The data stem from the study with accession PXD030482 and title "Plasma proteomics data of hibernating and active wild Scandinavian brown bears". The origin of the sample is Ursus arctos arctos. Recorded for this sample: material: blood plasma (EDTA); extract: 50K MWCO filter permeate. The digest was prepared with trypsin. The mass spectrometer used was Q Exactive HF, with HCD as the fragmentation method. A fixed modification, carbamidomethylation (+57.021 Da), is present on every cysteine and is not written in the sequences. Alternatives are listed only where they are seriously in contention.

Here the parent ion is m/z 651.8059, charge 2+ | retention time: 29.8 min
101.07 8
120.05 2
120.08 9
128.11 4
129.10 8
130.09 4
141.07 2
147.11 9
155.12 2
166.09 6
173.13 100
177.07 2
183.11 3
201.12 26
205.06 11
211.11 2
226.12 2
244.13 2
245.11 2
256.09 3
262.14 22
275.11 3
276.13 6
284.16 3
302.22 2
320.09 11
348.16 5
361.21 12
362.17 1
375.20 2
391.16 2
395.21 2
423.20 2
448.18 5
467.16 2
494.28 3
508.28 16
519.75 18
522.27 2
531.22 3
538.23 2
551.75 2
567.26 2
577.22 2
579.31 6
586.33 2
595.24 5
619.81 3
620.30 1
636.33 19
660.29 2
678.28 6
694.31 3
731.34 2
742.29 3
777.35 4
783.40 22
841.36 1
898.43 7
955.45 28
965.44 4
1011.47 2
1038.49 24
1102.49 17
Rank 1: TVM[Oxidation]GDFGAFVDK
Posterior probability: 0.99
Other contenders: n/a
Modifications: oxidation on M3; Calculated mass: 1301.5962 Da; Mass error: +0.8 ppm; Stretches of unproven order: T1-V2
Ion assignments:
147.11  y1
262.14  y2
361.21  y3
508.28  y4
579.31  y5
636.33  y6
783.40  y7
898.43  y8
955.45  y9
1102.49  y10
551.75  y10²⁺
201.12  b2
348.16  b3
129.10  y1-H2O
130.09  y1-NH3
244.13  y2-H2O
245.11  y2-NH3
1038.49  y10-CH4SO
519.75  y10-CH4SO²⁺
183.11  b2-H2O
284.16  b3-CH4SO
731.34  b8-CH4SO
173.13  a2
619.81  precursor-CH4SO²⁺
177.07  int. M[Oxidation]G-CO
205.06  int. M[Oxidation]G
276.13  int. FGA
320.09  int. M[Oxidation]GD
362.17  int. FVD
375.20  int. GAFV
391.16  int. DFGA
423.20  int. FGAF
467.16  int. M[Oxidation]GDF
120.08  imm(F)